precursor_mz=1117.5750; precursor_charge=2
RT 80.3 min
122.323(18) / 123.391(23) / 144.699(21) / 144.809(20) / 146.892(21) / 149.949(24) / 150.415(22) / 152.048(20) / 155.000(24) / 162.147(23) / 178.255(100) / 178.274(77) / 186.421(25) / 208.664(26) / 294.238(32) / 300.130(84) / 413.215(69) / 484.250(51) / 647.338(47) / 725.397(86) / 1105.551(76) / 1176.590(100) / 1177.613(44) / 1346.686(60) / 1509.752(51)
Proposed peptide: [Carbamyl]-QAGIAQLYGIAGSTNVTGDQVK (tentative, 40%)
Neutral mass: 2233.135 Da
Annotated peaks:
122.323(18) "?" / 123.391(23) "?" / 144.699(21) "?" / 144.809(20) "?" / 146.892(21) "?" / 149.949(24) "?" / 150.415(22) "?" / 152.048(20) "?" / 155.000(24) "?" / 162.147(23) "?" / 178.255(100) "?" / 178.274(77) "?" / 186.421(25) "?" / 208.664(26) "?" / 294.238(32) "?" / 300.130(84) "b3" / 413.215(69) "b4" / 484.250(51) "b5" / 647.338(47) "y6" / 725.397(86) "b7" / 1105.551(76) "y11" / 1176.590(100) "y12" / 1177.613(44) "?" / 1346.686(60) "y14" / 1509.752(51) "y15"

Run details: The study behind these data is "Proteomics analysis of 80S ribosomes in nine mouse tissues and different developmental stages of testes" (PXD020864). The sample was obtained from Mus musculus. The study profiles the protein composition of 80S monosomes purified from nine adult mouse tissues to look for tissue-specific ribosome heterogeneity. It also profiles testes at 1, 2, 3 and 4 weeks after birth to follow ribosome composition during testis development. Sample conditions: material: kidney; time: adult; extract: 80S ribosome (monosome) proteins. The proteins were cleaved with trypsin. Fragmentation by HCD; spectra measured on Orbitrap Fusion Lumos.